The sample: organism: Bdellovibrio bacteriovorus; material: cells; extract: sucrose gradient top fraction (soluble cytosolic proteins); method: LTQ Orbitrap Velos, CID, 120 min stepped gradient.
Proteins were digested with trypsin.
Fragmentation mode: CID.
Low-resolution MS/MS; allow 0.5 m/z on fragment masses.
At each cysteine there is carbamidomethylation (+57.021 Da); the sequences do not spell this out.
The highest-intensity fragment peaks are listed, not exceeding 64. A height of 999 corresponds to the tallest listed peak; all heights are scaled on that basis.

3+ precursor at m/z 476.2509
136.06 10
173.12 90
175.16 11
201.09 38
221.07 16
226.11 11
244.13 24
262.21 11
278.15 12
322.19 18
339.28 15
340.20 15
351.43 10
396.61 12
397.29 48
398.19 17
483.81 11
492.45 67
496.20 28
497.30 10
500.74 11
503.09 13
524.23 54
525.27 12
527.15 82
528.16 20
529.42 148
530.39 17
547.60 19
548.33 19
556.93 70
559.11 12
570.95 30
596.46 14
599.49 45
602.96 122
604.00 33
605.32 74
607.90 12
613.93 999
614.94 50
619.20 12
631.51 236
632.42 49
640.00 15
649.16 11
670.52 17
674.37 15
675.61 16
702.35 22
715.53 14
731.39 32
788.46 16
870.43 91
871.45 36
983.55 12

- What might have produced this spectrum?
  SLNELPASMSHLK
Est. probability: 99%

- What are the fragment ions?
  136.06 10 unknown
173.12 90 a2+
175.16 11 unknown
201.09 38 b2+
221.07 16 unknown
226.11 11 unknown
244.13 24 unknown
262.21 11 unknown
278.15 12 unknown
322.19 18 unknown
339.28 15 unknown
340.20 15 unknown
351.43 10 unknown
396.61 12 unknown
397.29 48 y3+
398.19 17 y3+ isotope
483.81 11 unknown
492.45 67 y9++
496.20 28 unknown
497.30 10 unknown
500.74 11 unknown
503.09 13 unknown
524.23 54 unknown
525.27 12 unknown
527.15 82 unknown
528.16 20 unknown
529.42 148 a5+
530.39 17 unknown
547.60 19 unknown
548.33 19 unknown
556.93 70 y10++
559.11 12 unknown
570.95 30 unknown
596.46 14 unknown
599.49 45 unknown
602.96 122 unknown
604.00 33 unknown
605.32 74 unknown
607.90 12 unknown
613.93 999 y11++
614.94 50 unknown
619.20 12 unknown
631.51 236 unknown
632.42 49 unknown
640.00 15 unknown
649.16 11 unknown
670.52 17 unknown
674.37 15 unknown
675.61 16 unknown
702.35 22 y6+
715.53 14 unknown
731.39 32 unknown
788.46 16 unknown
870.43 91 y8+
871.45 36 y8+ isotope
983.55 12 unknown

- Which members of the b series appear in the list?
  b2.

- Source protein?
  Uncharacterized RNA methyltransferase Bd2056 (Bd2056, Q6MLF5, Bdellovibrio bacteriovorus), residues 274 to 286.

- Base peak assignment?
  The peak at m/z 613.93 is assigned to y11++, which represents the last 11 residues (NELPASMSHLK), charge 2+.